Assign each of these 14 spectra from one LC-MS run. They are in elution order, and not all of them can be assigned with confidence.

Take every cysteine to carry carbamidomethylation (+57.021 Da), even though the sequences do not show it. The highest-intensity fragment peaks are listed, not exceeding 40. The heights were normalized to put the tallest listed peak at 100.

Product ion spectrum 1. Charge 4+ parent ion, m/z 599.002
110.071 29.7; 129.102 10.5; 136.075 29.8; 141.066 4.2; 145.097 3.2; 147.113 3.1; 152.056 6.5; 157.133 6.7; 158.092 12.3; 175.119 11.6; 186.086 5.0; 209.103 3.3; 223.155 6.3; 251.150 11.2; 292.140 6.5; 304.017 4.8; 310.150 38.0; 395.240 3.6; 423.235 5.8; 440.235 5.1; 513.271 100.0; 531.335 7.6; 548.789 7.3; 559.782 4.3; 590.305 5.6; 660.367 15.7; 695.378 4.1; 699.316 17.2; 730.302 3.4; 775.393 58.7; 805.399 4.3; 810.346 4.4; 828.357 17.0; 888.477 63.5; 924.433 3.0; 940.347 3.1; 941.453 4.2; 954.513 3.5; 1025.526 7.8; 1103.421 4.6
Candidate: NAYDAGEHPADM(+15.99)YLEGSDQHR via the M+1 peak (0.90)
Explained intensity: 24%
Stretches of unproven order: N1-A2, Y3-L14, G16-D18, Q19-H20
Matched peaks: immonium H at 110.071, immonium Y at 136.075, a2 at 158.092, y1 at 175.119, b2 at 186.086, y3 at 440.235, y6 at 699.316, y7-H2O at 810.346, y7 at 828.357

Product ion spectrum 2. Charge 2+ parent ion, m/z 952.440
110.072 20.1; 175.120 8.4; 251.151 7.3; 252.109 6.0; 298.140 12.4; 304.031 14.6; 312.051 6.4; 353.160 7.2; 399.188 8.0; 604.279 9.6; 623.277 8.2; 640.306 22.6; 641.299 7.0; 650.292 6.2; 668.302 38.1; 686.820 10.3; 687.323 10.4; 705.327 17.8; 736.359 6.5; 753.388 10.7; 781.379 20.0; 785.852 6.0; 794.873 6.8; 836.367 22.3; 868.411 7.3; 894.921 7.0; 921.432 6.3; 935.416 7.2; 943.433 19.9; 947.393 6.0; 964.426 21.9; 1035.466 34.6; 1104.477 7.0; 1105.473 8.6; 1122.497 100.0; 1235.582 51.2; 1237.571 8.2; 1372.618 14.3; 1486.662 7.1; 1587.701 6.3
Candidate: DSITNHLSAQMTSNNNR via the M+1 peak (0.99)
Explained intensity: 88%
Stretches of unproven order: D1-I3, S13-N16
Matched peaks: immonium H at 110.072, y1 at 175.120, int. HL at 251.151, int. NH at 252.109, b3-H2O at 298.140, b4-H2O at 399.188, y5 at 604.279, a6 at 640.306, b12-H2O(2+) at 641.299, b12(2+) at 650.292, b6 at 668.302, y12(2+) at 686.820, y6-H2O at 687.323, y6 at 705.327, a7 at 753.388, b7 at 781.379, y14-NH3(2+) at 785.852, y7 at 836.367, b8 at 868.411, b9-H2O at 921.432, prec-NH3(2+) at 943.433, y8-NH3 at 947.393, y8 at 964.426, y9 at 1035.466, y10-H2O at 1104.477, y10-NH3 at 1105.473, y10 at 1122.497, y11 at 1235.582, y12 at 1372.618, y13 at 1486.662, y14 at 1587.701

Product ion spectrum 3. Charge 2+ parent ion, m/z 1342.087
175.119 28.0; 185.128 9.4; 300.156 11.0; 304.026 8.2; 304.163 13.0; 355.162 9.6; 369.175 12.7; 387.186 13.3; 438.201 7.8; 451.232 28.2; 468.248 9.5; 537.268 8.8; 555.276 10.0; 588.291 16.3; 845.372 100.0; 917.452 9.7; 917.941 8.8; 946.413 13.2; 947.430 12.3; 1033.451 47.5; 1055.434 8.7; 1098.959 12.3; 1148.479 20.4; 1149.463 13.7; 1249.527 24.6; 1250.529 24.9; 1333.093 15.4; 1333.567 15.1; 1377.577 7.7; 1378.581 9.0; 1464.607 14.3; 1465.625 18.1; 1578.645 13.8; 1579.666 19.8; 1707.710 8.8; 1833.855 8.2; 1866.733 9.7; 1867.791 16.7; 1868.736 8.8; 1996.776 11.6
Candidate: IADSVSLECQN(+0.98)SQTDSTPCHFER via the M+1 peak (0.45); IADSVSLECQNSQTDSTPCHFER via the M+2 peak (0.25); IADSVSLECQ(+0.98)NSQTDSTPCHFER via the M+1 peak (0.15)
A deamidated peptide is hard to tell from a heavier isotope of the unmodified one.
Matched peaks for the first candidate: y1 at 175.119, b2 at 185.128, b3 at 300.156, y2 at 304.163, b4-H2O at 369.175, b4 at 387.186, y3 at 451.232, b5-H2O at 468.248, b6-H2O at 555.276, y4 at 588.291, y6 at 845.372, y7 at 946.413, y8 at 1033.451, y17(2+) at 1055.434, y18(2+) at 1098.959, y9 at 1148.479, y10 at 1249.527, y10 isotope at 1250.529, y11 at 1377.577, y11 isotope at 1378.581, y12 at 1464.607, y13 at 1579.666, y14 at 1707.710, y16 at 1996.776

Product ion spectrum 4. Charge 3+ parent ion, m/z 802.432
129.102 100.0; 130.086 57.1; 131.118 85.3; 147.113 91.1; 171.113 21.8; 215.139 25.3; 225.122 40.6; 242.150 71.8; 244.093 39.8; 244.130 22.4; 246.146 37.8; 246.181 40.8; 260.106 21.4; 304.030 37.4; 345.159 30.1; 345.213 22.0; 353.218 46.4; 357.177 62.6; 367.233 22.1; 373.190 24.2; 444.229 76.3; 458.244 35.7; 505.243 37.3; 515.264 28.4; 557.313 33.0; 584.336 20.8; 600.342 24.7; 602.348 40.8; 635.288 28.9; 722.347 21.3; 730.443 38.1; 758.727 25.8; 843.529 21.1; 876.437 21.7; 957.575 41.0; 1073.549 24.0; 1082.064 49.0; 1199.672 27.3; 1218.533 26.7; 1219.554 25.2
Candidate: LQDYDKLSLENQNLKNELVK via the M+1 peak (0.99)
Explained intensity: 54%
Stretches of unproven order: L1-Q2, Y4-L7, S8-E10, N11-Q12, N16-L18
Matched peaks: y1-H2O at 129.102, y1-NH3 at 130.086, y1 at 147.113, b2-NH3 at 225.122, b2 at 242.150, int. QD at 244.093, int. DK at 244.130, y2 at 246.181, b3 at 357.177, y5-H2O at 584.336, y10(2+) at 600.342, y5 at 602.348, y6 at 730.443, y7 at 843.529, b7 at 876.437, y8 at 957.575, y18-NH3(2+) at 1073.549, y18(2+) at 1082.064, y10 at 1199.672

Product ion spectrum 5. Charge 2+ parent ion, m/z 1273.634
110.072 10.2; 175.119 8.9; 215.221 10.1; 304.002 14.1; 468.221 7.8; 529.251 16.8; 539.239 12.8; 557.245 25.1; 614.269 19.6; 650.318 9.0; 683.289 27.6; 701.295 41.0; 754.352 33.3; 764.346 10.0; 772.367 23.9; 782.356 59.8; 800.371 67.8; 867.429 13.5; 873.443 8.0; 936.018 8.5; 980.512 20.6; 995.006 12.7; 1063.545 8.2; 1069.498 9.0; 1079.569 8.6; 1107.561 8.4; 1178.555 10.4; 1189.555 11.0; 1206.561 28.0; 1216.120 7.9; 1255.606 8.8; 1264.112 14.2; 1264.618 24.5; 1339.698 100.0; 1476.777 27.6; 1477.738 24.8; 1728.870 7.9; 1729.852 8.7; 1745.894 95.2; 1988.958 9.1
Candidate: GGAFSHGSVPTAHPYVLLNYTNSR via the M+1 peak (0.99)
Explained intensity: 84%
Stretches of unproven order: A3-S5, P10-A12, P14-Y15, N19-S23
Matched peaks: immonium H at 110.072, y1 at 175.119, a6 at 529.251, b6-H2O at 539.239, b6 at 557.245, b7 at 614.269, b8-H2O at 683.289, b8 at 701.295, y6 at 754.352, a9 at 772.367, b9-H2O at 782.356, b9 at 800.371, y7 at 867.429, y15(2+) at 873.443, y8 at 980.512, y18(2+) at 995.006, y19(2+) at 1063.545, b12 at 1069.498, y9 at 1079.569, b13 at 1206.561, y22(2+) at 1216.120, prec-H2O(2+) at 1264.112, prec-NH3(2+) at 1264.618, y11 at 1339.698, y12 at 1476.777, y15-NH3 at 1728.870, y15 at 1745.894

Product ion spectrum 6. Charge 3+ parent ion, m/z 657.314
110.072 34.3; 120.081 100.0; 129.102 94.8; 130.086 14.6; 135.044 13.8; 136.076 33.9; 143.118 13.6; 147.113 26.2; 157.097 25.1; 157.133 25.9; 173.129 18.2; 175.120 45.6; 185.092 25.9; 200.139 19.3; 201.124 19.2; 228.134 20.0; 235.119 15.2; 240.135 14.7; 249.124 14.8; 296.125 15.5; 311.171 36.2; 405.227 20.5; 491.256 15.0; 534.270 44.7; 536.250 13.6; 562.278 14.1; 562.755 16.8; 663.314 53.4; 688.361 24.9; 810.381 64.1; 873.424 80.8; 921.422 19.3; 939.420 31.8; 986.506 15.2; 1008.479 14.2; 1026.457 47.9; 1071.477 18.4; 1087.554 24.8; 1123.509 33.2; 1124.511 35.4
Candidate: ALKEQGMSPSEFEEMVR via the M+2 peak (0.99)
Explained intensity: 47%
Stretches of unproven order: A1-S8, M15-V16
Matched peaks: immonium F at 120.081, int. SP-CO at 157.097, a2 at 157.133, y1 at 175.120, int. SP at 185.092, y3 at 405.227, y4 at 534.270, y5 at 663.314, y6 at 810.381, y7-H2O at 921.422, y7 at 939.420, y8 at 1026.457, y9 at 1123.509, y9 isotope at 1124.511

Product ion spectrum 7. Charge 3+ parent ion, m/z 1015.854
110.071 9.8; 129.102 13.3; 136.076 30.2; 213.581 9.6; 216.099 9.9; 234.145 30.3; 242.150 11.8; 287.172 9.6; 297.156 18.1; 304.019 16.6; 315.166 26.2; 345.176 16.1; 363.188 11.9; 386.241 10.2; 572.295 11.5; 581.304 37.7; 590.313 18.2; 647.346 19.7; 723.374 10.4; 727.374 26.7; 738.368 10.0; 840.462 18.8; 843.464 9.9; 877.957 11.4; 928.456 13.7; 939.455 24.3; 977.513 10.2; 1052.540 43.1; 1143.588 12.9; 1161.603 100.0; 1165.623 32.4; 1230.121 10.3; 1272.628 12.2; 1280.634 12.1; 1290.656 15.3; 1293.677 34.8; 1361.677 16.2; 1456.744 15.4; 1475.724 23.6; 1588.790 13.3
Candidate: VGSAVATHSEILQYLNAEPSHLHNIESK via the M+1 peak (0.99)
Explained intensity: 92%
Stretches of unproven order: V1-A4, V5-A6, S9-E10, P19-S20, N24-I25, S27-K28
Matched peaks: immonium H at 110.071, a2 at 129.102, immonium Y at 136.076, int. GSA at 216.099, y2 at 234.145, int. LQ at 242.150, a4 at 287.172, b4-H2O at 297.156, b4 at 315.166, y3-H2O at 345.176, y3 at 363.188, int. PSHLH at 572.295, y10(2+) at 581.304, y5 at 590.313, b13(2+) at 647.346, b8 at 723.374, y6 at 727.374, y13(2+) at 738.368, y7 at 840.462, b17(2+) at 877.957, b10 at 939.455, y8 at 977.513, b11 at 1052.540, y10-H2O at 1143.588, y10 at 1161.603, b12 at 1165.623, y21(2+) at 1230.121, y11-H2O at 1272.628, y22(2+) at 1280.634, y11 at 1290.656, b13 at 1293.677, y12 at 1361.677, b14 at 1456.744, y13 at 1475.724, y14 at 1588.790

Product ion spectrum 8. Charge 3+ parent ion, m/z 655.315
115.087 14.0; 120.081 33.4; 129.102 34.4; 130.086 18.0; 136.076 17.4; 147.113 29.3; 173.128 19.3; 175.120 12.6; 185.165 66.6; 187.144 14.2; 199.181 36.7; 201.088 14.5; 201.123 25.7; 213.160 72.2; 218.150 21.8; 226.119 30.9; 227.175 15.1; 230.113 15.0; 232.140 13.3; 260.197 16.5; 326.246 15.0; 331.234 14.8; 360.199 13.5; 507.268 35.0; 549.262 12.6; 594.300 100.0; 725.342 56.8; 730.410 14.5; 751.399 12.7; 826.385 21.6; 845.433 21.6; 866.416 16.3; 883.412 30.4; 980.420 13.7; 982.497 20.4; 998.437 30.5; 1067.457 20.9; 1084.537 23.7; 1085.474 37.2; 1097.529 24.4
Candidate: VTTQSFTLSN(+0.98)GTMSFQGR via the M+1 peak (0.90)
Explained intensity: 45%
Stretches of unproven order: V1-T2, T3-L8
Matched peaks: immonium F at 120.081, a2 at 173.128, y1 at 175.120, b2 at 201.123, int. TQ at 230.113, y2 at 232.140, y3 at 360.199, y4 at 507.268, y5 at 594.300, y6 at 725.342, y7 at 826.385, y8 at 883.412, y9-H2O at 980.420, y9 at 998.437, y10-H2O at 1067.457, y10 at 1085.474

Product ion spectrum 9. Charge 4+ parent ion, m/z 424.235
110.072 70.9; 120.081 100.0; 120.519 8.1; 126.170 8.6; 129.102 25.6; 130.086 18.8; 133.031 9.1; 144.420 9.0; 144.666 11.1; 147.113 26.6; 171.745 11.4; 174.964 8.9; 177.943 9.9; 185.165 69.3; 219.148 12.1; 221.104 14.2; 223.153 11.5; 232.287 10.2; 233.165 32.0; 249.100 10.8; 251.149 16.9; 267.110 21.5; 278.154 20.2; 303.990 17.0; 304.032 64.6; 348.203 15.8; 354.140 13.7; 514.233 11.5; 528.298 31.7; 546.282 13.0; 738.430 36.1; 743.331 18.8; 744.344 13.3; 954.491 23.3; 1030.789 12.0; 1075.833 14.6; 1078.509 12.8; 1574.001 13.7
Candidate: LVFLEHTDPLHIMK via the M+1 peak (0.90)
Explained intensity: 61%
Stretches of unproven order: L1-E5, T7-D8, P9-L10, H11-I12
Matched peaks: immonium H at 110.072, immonium F at 120.081, y1-H2O at 129.102, y1-NH3 at 130.086, y1 at 147.113, a2 at 185.165, int. LH-CO at 223.153, int. LH at 251.149, int. EH at 267.110, y2 at 278.154, int. PLH at 348.203, int. HTD at 354.140, y4 at 528.298, y9(2+) at 546.282, y6 at 738.430, y8 at 954.491

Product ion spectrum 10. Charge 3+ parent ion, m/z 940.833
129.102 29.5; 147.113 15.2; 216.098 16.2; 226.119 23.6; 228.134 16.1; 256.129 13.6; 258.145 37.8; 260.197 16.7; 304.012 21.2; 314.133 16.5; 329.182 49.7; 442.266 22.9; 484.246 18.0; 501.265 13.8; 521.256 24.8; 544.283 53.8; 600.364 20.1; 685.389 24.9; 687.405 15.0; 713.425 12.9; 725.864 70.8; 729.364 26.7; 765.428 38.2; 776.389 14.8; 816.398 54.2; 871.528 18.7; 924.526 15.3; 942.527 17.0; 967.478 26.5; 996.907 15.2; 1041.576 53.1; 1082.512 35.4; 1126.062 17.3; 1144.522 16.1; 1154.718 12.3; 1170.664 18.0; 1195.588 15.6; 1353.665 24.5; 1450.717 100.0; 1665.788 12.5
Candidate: SGLALKN(+0.98)GISVLNTPGTIDSDYRGEIK via the M+1 peak (0.90)
Explained intensity: 57%
Stretches of unproven order: S1-L3, K6-N7, G8-S10, V11-N13, G16-T17, S20-D21, Y22-E25
Matched peaks: y1-H2O at 129.102, y1 at 147.113, int. NT at 216.098, int. LN at 228.134, int. TPG at 256.129, b3 at 258.145, y2 at 260.197, b4 at 329.182, b5 at 442.266, y8(2+) at 484.246, b7 at 685.389, y13(2+) at 725.864, y6 at 765.428, y14(2+) at 776.389, b10 at 942.527, y8 at 967.478, y9 at 1082.512, y10 at 1195.588, y12 at 1353.665, y13 at 1450.717

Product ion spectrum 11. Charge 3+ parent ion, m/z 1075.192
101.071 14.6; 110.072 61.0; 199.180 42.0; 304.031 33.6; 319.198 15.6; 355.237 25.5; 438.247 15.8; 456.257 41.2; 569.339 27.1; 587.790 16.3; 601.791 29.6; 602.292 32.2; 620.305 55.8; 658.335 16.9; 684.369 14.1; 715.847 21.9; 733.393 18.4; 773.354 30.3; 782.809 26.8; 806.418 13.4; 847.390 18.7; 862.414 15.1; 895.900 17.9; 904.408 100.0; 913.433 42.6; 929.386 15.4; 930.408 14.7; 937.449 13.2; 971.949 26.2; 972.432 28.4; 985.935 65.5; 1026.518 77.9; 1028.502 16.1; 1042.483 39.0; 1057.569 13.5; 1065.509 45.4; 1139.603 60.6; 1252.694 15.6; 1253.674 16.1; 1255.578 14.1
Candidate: LIQAHNEMQHIDDFDYLIINDDIHTAK via the M+1 peak (0.99)
Explained intensity: 73%
Stretches of unproven order: L1-Q3, A4-E7, F14-D15, N20-D21, T25-K27
Matched peaks: immonium Q at 101.071, immonium H at 110.072, a2 at 199.180, y3 at 319.198, b3 at 355.237, y4-H2O at 438.247, y4 at 456.257, y5 at 569.339, b10(2+) at 601.791, b10(2+) isotope at 602.292, b11(2+) at 658.335, y6 at 684.369, b12(2+) at 715.847, b13(2+) at 773.354, b7 at 806.418, b15-NH3(2+) at 895.900, b15(2+) at 904.408, y8 at 913.433, b8 at 937.449, b16(2+) at 985.935, y9 at 1026.518, b17(2+) at 1042.483, b9 at 1065.509, y10 at 1139.603, y11 at 1252.694

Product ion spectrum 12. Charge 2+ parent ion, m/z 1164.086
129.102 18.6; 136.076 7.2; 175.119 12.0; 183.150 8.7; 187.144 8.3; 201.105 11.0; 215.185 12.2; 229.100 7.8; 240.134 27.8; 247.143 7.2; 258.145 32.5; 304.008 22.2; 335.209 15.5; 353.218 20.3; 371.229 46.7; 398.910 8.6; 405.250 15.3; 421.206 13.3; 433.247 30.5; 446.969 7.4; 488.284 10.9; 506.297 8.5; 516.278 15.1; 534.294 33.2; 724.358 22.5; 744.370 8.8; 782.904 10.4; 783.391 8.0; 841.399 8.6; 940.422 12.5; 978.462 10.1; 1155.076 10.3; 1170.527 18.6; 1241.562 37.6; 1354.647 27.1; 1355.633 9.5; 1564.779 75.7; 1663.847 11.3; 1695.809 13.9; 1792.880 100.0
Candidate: EKLYPMPILATETDETYVGR via the M+1 peak (0.99)
Explained intensity: 76%
Stretches of unproven order: E1-K2, P7-I8, T11-E12, T13-D14, E15-G19
Matched peaks: immonium Y at 136.076, y1 at 175.119, int. PM-CO at 201.105, int. PM at 229.100, b2-H2O at 240.134, b2 at 258.145, b3-H2O at 353.218, b3 at 371.229, int. KLY at 405.250, int. TYVG at 421.206, a4 at 506.297, b4-H2O at 516.278, b4 at 534.294, y6 at 724.358, b6-H2O at 744.370, y14(2+) at 782.904, y8 at 940.422, y17(2+) at 978.462, prec-NH3(2+) at 1155.076, y10 at 1170.527, y11 at 1241.562, y12 at 1354.647, y14 at 1564.779, y15 at 1695.809, y16 at 1792.880

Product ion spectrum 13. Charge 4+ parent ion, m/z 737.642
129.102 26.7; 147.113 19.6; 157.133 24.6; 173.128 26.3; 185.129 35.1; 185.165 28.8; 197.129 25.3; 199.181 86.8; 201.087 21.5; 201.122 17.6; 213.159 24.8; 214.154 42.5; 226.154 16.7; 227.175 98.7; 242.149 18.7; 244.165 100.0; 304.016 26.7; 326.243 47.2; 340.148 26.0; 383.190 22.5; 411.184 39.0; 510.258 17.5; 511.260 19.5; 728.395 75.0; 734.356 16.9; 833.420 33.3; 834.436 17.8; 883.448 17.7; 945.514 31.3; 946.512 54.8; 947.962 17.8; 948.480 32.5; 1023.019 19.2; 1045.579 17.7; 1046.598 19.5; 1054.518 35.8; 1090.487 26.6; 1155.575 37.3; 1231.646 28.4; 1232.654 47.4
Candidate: IIVLAESLGGVESLLCHPASM(+15.99)THASIPK via the M+1 peak (0.90)
Explained intensity: 36%
Stretches of unproven order: L4-L8, G9-V11, E12-H17, P18-I26
Matched peaks: y1-H2O at 129.102, y1 at 147.113, a2 at 199.181, y2-H2O at 226.154, b2 at 227.175, y2 at 244.165, b3 at 326.243, y17(2+) at 947.962, y20(2+) at 1054.518, y11 at 1155.575

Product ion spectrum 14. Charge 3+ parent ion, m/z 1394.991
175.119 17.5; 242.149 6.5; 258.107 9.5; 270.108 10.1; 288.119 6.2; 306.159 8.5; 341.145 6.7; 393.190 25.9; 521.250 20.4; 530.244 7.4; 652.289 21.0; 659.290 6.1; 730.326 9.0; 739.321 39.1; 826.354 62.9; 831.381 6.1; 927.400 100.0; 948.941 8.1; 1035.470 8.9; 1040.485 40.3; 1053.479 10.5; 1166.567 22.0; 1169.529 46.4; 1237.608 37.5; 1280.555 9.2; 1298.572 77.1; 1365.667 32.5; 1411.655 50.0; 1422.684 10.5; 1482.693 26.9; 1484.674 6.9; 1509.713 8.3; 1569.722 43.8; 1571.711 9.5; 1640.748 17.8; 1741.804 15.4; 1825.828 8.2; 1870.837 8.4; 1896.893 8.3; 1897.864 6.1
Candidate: ASELEEAVSHLAQGSTSQASSLEQTASAIEEITSSMQSMR via the M+1 peak (0.98)
Explained intensity: 93%
Stretches of unproven order: A1-E3, L4-E5, V8-H10, T16-A19, S20-Q24
Matched peaks: y1 at 175.119, int. EQ at 258.107, b3-H2O at 270.108, b3 at 288.119, y2 at 306.159, y3 at 393.190, y4 at 521.250, b5 at 530.244, y5 at 652.289, b6 at 659.290, b7 at 730.326, y6 at 739.321, y7 at 826.354, y8 at 927.400, b19(2+) at 948.941, b10-H2O at 1035.470, y9 at 1040.485, b10 at 1053.479, b11 at 1166.567, y10 at 1169.529, b12 at 1237.608, y11-H2O at 1280.555, y11 at 1298.572, b13 at 1365.667, y12 at 1411.655, b14 at 1422.684, y13 at 1482.693, b15 at 1509.713, y14 at 1569.722, y15 at 1640.748, y16 at 1741.804, b19 at 1896.893

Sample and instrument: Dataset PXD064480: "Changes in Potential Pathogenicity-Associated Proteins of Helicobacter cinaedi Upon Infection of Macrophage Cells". The sample was taken from Helicobacter cinaedi CCUG 18818 = ATCC BAA-847. Bacterial cells lysed in SDS/urea, reduced with DTT, alkylated with iodoacetamide, trypsin digested, StageTip desalted; nanoLC on 50 cm C18 column, Q Exactive HF-X DDA top-15 HCD; Mascot and X! Tandem search. Conditions of this sample: strain: ATCC BAA-847. Enzyme: trypsin.